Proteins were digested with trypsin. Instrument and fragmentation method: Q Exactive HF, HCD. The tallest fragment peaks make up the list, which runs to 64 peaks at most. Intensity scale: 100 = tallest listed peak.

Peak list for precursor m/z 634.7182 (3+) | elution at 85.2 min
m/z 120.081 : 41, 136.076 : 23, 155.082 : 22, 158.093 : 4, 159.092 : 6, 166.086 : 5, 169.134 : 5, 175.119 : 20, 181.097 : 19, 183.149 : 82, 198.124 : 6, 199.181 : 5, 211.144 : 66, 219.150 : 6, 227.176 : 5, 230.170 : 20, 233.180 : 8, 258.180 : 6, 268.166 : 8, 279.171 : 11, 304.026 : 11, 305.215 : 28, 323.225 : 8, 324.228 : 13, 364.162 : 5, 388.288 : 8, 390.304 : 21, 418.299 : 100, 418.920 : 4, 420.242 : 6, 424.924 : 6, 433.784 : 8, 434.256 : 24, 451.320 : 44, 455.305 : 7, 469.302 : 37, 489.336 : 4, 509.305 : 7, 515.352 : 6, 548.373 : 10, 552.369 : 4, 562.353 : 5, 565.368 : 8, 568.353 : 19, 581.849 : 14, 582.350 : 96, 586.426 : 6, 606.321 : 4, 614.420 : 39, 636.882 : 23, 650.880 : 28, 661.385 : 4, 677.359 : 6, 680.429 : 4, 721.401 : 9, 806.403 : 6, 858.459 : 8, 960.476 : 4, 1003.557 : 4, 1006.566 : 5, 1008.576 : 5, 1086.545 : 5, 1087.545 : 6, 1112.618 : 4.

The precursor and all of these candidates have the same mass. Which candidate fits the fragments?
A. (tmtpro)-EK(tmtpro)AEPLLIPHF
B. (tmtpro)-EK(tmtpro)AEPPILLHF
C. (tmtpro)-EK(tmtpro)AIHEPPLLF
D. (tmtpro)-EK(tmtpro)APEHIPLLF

The answer is D.

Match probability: 99%
Fragment annotation:
120.081 immonium F
166.086 y1
279.171 y2
305.215 whole tag
324.228 internal-IPL
364.162 internal-PEH
433.784 b2^2
434.256 b1
469.302 b3^2
582.350 b5^2
650.880 b6^2